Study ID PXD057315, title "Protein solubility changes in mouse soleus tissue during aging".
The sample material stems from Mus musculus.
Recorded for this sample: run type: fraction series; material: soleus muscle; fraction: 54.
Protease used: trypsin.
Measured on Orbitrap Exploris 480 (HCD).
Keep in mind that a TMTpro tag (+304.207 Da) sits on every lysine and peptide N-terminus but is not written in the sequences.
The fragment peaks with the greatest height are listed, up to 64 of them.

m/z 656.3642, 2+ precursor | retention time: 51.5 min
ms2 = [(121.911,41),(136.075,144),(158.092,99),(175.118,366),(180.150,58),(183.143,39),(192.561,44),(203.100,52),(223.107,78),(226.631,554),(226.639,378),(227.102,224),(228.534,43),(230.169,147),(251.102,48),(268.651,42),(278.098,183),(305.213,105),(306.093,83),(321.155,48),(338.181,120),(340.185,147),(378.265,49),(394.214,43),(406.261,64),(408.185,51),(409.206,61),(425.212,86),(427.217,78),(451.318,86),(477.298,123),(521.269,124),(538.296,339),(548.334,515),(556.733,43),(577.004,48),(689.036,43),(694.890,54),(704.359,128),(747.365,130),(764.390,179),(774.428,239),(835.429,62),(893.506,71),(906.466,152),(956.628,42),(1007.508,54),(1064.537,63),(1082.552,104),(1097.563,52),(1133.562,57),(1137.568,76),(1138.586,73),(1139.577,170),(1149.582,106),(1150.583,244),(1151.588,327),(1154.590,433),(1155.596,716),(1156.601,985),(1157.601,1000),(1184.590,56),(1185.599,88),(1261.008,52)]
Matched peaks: {"y1 +R": 175.118, "y2 +Y": 338.181, "y3 +S": 425.212, "y4 +L": 538.296, "y6 +PE": 764.390, "y7 +A": 835.429, "y8 +A": 906.466, "b1 +T": 406.261, "b2 +A": 477.298, "b3 +A": 548.334, "b5 +PE": 774.428, "y1-NH3": 158.092, "y2-NH3": 321.155, "y3-NH3": 408.185, "y4-NH3": 521.269, "y6-NH3": 747.365, "a1": 378.265, "int PEL": 340.185, "int PELS": 427.217, "immonium Y": 136.075, "intact tag": 305.213}
Proposed peptide: TAAPELSYR (99%)
Chemical formula: C52[13C]7H95N13[15N]2O18
Monoisotopic mass: 1310.7155 Da
Precursor error: -1.3 ppm
Observed mass: 1310.714 Da
Residues whose order the peaks leave open: P4-E5